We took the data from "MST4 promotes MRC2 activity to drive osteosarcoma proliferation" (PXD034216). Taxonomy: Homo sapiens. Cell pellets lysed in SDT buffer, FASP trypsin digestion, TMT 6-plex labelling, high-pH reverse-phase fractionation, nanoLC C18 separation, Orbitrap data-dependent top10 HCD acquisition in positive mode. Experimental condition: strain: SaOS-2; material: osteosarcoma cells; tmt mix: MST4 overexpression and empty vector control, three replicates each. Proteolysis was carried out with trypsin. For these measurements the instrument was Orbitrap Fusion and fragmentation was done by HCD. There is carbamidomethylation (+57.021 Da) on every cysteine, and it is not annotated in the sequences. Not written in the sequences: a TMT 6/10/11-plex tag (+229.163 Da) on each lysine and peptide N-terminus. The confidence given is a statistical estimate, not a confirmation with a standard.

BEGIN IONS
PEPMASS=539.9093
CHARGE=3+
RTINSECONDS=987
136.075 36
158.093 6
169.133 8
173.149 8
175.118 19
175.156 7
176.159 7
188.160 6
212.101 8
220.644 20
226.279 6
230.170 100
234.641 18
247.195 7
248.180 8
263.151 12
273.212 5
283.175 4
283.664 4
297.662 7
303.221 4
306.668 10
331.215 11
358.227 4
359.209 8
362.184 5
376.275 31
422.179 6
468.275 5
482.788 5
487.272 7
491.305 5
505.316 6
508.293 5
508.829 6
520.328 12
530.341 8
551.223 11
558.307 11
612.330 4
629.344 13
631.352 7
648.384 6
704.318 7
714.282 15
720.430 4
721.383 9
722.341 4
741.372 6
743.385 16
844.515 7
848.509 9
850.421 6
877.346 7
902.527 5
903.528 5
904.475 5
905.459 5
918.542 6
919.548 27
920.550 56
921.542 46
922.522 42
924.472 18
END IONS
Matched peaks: 175.118 (y1), 422.179 (y3), 551.223 (y4), 714.282 (y5), 877.346 (y6), 331.215 (b1), 468.275 (b2), 234.641 (b2++), 263.151 (b3++), 612.330 (b4), 306.668 (b4++), 741.372 (b5), 158.093 (y1-NH3), 297.662 (b4-H2O++), 362.184 (b5-H2O++), 303.221 (a1), 136.075 (Imm-Y), 230.170 (intact tag)
Call: THGSEYYECSR - high, 99%
Molecular formula: C65[13C]4H101N18[15N]O24S
Monoisotopic mass: 1616.7092 Da
Precursor mass error: -1.9 ppm
Backbone bonds with an ion: 9 of 10
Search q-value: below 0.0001
Source protein: E3 ubiquitin-protein ligase ARIH2 (ARIH2, O95376)
Position in protein: 332-342
Neutral mass: 1616.706 Da
Residues the ladder does not order: C9-S10